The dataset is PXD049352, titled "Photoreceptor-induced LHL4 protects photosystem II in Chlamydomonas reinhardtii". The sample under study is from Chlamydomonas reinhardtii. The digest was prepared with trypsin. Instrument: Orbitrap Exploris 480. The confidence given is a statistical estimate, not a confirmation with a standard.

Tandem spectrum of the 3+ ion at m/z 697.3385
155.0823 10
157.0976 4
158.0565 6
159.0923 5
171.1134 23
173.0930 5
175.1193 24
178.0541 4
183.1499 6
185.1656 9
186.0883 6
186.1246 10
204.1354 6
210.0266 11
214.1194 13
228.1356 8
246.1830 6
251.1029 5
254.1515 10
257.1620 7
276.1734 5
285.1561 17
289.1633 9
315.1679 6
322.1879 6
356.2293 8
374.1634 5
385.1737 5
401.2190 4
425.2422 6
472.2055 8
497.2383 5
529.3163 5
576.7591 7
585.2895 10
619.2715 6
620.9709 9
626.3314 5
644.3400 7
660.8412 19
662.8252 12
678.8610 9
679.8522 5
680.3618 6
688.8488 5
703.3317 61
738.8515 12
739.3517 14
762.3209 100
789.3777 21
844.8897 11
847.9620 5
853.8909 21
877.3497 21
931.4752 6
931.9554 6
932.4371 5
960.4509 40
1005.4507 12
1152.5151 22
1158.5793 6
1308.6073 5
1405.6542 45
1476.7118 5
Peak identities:
- PG internal, 155.08
- VG internal, 157.10
- b2, 171.11
- TA internal, 173.09
- y1, 175.12
- VGG internal, 214.12
- b3, 228.14
- PGV internal, 254.15
- a4, 257.16
- FK internal, 276.17
- b4, 285.16
- y2, 289.16
- PGVF internal, 401.22
- PGVFK internal, 529.32
- y9 2+, 576.76
- PGVFKD internal, 644.34
- y12 2+, 703.33
- y13 2+, 738.85
- y13 2+ iso1, 739.35
- y6, 762.32
- y14 2+, 789.38
- y15-H2O 2+, 844.89
- y15 2+, 853.89
- y7, 877.35
- y18 2+, 960.45
- y8, 1005.45
- y9, 1152.52
- y11, 1308.61
- y12, 1405.65
- y13, 1476.71
Putative peptide: AVGGVETAPGVFKDPSC[Carbamidomethyl]ENR (confidence 99%)
Modified residues: carbamidomethylation on C17; Formula: C88H140N26O31S; Monoisotopic mass: 2088.9899 Da; Backbone bonds with an ion: 14 of 19; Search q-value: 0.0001; Protein: Cytochrome b561 domain-containing protein (CHLRE_12g546500v5, A0A2K3D6I2); Location: 105-124; Taxon: Chlamydomonas reinhardtii; Observed mass: 2088.994 Da; Order not shown by the fragments: A1-V2, G10-V11, P15-E18